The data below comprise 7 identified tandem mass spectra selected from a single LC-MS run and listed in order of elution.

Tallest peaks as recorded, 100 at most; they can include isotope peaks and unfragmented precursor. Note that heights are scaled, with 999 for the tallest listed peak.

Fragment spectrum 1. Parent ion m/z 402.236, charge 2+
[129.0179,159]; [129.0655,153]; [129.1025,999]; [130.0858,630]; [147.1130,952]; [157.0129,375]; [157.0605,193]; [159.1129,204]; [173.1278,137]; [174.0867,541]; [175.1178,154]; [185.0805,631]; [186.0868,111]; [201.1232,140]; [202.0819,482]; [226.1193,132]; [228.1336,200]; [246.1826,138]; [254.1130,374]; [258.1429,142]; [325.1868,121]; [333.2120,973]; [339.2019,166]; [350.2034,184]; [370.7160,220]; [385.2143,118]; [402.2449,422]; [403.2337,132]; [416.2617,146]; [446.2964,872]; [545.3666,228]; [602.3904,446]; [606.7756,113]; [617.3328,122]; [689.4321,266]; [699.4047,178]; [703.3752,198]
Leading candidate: NSGVISVK
Confidence: very strong, 99%
Annotation:
- 129.1025: y1-18
- 130.0858: y1-17
- 147.1130: y1
- 173.1278: int. IS-28
- 174.0867: a2
- 201.1232: int. IS
- 202.0819: b2
- 246.1826: y2
- 333.2120: y3
- 446.2964: y4
- 545.3666: y5
- 602.3904: y6
- 689.4321: y7

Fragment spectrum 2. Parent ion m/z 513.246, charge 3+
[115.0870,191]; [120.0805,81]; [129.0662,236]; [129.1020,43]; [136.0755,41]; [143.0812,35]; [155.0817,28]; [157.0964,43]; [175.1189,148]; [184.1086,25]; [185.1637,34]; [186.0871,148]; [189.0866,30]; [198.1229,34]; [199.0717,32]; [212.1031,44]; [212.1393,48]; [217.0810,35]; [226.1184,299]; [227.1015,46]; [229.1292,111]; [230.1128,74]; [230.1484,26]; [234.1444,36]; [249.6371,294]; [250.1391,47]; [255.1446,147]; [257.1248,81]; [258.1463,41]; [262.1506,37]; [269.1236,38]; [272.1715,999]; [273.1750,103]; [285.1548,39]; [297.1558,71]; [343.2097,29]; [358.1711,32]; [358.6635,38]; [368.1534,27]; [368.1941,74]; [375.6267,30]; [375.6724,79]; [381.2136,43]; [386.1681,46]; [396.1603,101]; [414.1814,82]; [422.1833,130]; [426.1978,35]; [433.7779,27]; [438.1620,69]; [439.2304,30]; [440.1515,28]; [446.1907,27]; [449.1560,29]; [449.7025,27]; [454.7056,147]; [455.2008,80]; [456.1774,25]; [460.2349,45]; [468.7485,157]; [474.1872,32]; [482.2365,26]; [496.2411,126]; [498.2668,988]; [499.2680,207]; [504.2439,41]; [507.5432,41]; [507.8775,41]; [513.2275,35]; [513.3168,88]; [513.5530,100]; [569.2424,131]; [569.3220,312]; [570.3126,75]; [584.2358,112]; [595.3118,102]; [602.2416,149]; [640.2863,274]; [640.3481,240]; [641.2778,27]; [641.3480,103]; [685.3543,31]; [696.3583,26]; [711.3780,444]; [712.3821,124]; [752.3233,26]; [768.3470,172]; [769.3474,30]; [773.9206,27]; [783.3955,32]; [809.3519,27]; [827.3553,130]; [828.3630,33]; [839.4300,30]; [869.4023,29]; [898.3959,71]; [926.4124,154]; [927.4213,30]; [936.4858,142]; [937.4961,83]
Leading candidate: GAGAESEPQAAAPEPR
Confidence: very strong, 99%
Annotation:
- 115.0870: int. AA-28
- 129.0662: b2
- 143.0812: int. AA
- 175.1189: y1
- 186.0871: b3
- 189.0866: int. ES-28
- 198.1229: int. PQ-28
- 199.0717: int. ES-18
- 217.0810: int. ES
- 226.1184: int. PQ
- 227.1015: int. EP
- 229.1292: a4
- 249.6371: y4^2+
- 250.1391: y4^2+ 13C
- 255.1446: y2-17
- 257.1248: b4
- 272.1715: y2
- 273.1750: y2 13C
- 285.1548: y5^2+
- 297.1558: int. PQA
- 358.1711: a5
- 368.1534: b5-18
- 368.1941: int. PQAA
- 386.1681: b5
- 426.1978: int. EPQA
- 439.2304: int. PQAAA
- 460.2349: y9-17^2+
- 468.7485: y9^2+
- 498.2668: y4
- 499.2680: y4 13C
- 584.2358: b7-18
- 602.2416: b7
- 640.3481: y6
- 641.3480: y6 13C
- 711.3780: y7
- 712.3821: y7 13C
- 827.3553: b9
- 828.3630: b9 13C
- 839.4300: y8
- 898.3959: b10
- 936.4858: y9
- 937.4961: y9 13C

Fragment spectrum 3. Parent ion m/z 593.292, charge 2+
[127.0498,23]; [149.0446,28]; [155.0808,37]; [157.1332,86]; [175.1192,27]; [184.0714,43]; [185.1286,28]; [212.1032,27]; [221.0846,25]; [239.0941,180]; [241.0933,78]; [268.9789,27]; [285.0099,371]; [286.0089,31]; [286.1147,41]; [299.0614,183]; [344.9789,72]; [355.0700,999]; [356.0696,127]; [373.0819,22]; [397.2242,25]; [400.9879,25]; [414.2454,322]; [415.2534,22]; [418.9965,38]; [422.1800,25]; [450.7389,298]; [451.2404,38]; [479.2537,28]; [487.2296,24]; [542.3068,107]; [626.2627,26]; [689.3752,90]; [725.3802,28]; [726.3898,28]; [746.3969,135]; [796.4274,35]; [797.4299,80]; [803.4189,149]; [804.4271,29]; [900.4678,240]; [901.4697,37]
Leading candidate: GGGGGPGGFQPAAR
Confidence: very strong, 99%
Annotation:
- 175.1192: y1
- 212.1032: int. GGP
- 286.1147: b5
- 397.2242: y4-17
- 414.2454: y4
- 422.1800: b7-18
- 450.7389: y9^2+
- 451.2404: y9^2+ 13C
- 479.2537: y10^2+
- 487.2296: int. PGGFQ
- 542.3068: y5
- 689.3752: y6
- 746.3969: y7
- 803.4189: y8
- 804.4271: y8 13C
- 900.4678: y9
- 901.4697: y9 13C

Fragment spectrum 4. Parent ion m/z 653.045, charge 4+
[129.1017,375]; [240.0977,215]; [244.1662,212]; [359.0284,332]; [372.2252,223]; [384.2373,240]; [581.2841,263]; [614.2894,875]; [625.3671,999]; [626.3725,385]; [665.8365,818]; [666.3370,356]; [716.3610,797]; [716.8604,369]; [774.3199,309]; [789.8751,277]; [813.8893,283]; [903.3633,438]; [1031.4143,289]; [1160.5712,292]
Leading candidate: GAVRDDC[Carbamidomethyl]EQM[Oxidation]TGLC[Carbamidomethyl]SC[Carbamidomethyl]KPGVAGPK
Confidence: strong, 90%
Annotation:
- 129.1017: y1-18
- 244.1662: y2
- 372.2252: y4
- 384.2373: b4
- 614.2894: b6
- 625.3671: y7
- 626.3725: y7 13C
- 665.8365: y13^2+
- 666.3370: y13^2+ 13C
- 716.3610: y14^2+
- 716.8604: y14^2+ 13C
- 774.3199: b7
- 789.8751: y15^2+
- 903.3633: b8
- 1031.4143: b9
- 1160.5712: y11

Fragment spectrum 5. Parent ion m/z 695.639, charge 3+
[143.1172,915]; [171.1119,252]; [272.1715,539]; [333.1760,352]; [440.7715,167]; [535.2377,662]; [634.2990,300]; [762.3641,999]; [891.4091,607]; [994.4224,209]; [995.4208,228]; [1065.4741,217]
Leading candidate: GIADAHQDGEAEEGAVSDGEK
Confidence: strong, 90%
Annotation:
- 143.1172: a2
- 171.1119: b2
- 333.1760: y3
- 535.2377: y5
- 634.2990: y6
- 762.3641: y8
- 891.4091: y9
- 994.4224: b10
- 995.4208: b10 13C
- 1065.4741: b11

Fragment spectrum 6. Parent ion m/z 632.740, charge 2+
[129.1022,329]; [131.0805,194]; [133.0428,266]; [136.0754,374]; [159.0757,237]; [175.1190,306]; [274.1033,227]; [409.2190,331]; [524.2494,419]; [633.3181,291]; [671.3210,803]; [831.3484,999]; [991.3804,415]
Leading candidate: TGDC[Carbamidomethyl]C[Carbamidomethyl]FDYAR
Confidence: very strong, 99%
Annotation:
- 131.0805: a2
- 133.0428: imm(C(cam))
- 136.0754: imm(Y)
- 159.0757: b2
- 175.1190: y1
- 274.1033: b3
- 409.2190: y3
- 524.2494: y4
- 671.3210: y5
- 831.3484: y6
- 991.3804: y7

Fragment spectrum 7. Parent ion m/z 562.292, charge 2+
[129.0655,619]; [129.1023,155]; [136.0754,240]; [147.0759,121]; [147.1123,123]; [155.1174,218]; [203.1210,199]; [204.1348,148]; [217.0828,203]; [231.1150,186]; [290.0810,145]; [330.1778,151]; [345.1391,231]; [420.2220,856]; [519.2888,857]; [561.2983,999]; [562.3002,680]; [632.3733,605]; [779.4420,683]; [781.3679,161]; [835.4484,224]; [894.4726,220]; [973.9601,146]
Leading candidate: TDQFLVGTSR
Confidence: very strong, 99%
Annotation:
- 217.0828: b2
- 345.1391: b3
- 420.2220: y4
- 519.2888: y5
- 632.3733: y6
- 779.4420: y7

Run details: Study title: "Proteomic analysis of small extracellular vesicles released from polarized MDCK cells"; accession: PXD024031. The sample is from Canis lupus familiaris. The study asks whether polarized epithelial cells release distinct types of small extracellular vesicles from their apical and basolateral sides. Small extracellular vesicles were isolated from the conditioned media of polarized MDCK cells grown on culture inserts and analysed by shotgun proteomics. Experimental condition: strain: MDCK; material: small extracellular vesicles (100,000 g pellet) from conditioned medium; medium: culture medium without fetal bovine serum. Digestion enzyme: trypsin. Spectra were acquired on Q Exactive.